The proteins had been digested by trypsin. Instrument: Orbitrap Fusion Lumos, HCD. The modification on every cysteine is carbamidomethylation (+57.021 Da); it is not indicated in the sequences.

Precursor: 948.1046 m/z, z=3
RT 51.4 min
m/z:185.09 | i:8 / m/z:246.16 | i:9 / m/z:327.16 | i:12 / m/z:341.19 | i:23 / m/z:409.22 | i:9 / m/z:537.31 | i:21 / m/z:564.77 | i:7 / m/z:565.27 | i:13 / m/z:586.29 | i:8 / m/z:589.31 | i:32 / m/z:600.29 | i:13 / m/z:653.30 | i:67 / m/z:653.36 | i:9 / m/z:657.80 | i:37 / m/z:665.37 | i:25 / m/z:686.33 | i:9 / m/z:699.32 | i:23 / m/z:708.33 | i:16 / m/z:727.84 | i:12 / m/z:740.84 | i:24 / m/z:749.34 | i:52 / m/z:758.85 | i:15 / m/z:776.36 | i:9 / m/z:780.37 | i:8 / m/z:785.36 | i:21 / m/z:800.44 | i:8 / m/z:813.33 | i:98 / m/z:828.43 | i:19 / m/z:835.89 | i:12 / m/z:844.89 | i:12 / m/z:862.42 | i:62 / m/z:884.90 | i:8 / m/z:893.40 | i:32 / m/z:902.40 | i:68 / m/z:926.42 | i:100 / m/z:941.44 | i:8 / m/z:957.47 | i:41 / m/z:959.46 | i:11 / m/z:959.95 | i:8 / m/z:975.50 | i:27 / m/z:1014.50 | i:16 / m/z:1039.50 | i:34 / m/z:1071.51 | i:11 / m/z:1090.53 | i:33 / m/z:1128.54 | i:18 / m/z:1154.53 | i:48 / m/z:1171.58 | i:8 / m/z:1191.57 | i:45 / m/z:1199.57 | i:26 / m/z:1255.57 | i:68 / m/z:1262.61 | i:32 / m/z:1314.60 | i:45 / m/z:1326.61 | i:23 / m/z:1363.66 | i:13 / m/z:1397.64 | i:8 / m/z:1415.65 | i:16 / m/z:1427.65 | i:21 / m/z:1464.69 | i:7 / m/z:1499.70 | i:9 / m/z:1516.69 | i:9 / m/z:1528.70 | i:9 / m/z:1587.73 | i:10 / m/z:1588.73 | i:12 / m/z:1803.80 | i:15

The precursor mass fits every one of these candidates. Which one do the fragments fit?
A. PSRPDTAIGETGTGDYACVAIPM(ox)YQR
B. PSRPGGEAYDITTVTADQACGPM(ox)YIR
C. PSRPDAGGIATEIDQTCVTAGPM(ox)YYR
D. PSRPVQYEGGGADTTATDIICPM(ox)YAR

PSRPVQYEGGGADTTATDIICPM(ox)YAR, candidate D.

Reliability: probable, 90%
Competing matches: PSRPVQYEGGGADTTATDIICP(ox)MYAR, outside chance, 5%
Peaks accounted for for the first candidate:
185.09  b2
246.16  y2
327.16  y5++
341.19  b3
409.22  y3
537.31  b5
564.77  b11++
589.31  y5-CH4SO
600.29  b12++
653.30  y5
657.80  b13++
665.37  b6
699.32  b14-H2O++
708.33  b14++
749.34  y6-CH4SO
758.85  b15++
785.36  b16-H2O++
800.44  a7
813.33  y6
828.43  b7
835.89  b17-H2O++
844.89  b17++
862.42  y7-CH4SO
893.40  b18-H2O++
902.40  b18++
926.42  y7
957.47  b8
975.50  y8-CH4SO
1014.50  b9
1039.50  y8
1071.51  b10
1090.53  y9-CH4SO
1128.54  b11
1154.53  y9
1171.58  a12
1191.57  y10-CH4SO
1199.57  b12
1255.57  y10
1262.61  y11-CH4SO
1314.60  b13
1326.61  y11
1363.66  y12-CH4SO
1397.64  b14-H2O
1415.65  b14
1427.65  y12
1516.69  b15
1528.70  y13
1587.73  b16
1588.73  b16 isotope
1803.80  b18